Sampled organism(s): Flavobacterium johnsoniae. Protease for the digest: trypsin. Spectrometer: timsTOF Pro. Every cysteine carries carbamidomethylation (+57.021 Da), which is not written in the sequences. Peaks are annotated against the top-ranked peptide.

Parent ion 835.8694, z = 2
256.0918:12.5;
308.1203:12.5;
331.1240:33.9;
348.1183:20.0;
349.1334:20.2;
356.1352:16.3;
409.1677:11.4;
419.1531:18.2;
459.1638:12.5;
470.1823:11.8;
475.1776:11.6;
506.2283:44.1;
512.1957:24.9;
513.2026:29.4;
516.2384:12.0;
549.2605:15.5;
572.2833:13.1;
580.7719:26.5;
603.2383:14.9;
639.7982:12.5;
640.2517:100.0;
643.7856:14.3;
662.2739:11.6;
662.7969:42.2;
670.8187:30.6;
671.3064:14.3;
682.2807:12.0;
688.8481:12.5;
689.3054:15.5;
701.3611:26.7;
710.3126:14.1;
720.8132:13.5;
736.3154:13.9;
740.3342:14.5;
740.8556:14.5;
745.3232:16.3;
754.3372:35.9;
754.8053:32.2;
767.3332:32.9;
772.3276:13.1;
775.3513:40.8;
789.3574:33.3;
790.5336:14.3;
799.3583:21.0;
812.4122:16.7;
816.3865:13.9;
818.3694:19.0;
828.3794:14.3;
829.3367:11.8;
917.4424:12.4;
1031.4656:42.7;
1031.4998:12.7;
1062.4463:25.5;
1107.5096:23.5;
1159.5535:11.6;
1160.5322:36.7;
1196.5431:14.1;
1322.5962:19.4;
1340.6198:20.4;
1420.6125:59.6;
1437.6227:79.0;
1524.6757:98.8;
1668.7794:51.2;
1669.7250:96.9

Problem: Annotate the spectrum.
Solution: 331.1240 b3; 349.1334 y4; 475.1776 internal DPFD; 512.1957 y5; 516.2384 b9^2; 640.2517 y6; 670.8187 y12^2; 701.3611 internal PFDKNV; 710.3126 b12-H2O^2; 789.3574 b14-H2O^2; 818.3694 b7; 1031.4656 b9; 1159.5535 b10; 1322.5962 b11; 1340.6198 y12; 1420.6125 b12-NH3; 1437.6227 b12; 1524.6757 b13

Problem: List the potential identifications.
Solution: TNDPFDKNVQYDSAG
Confidence: secure

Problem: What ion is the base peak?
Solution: The annotation at m/z 640.2517 is y6, which stands for the last 6 residues (QYDSAG), charge 1+.

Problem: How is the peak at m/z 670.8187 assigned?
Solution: The ion y12^2 gives the peak at m/z 670.8187; it corresponds to the last 12 residues (PFDKNVQYDSAG), charge 2+.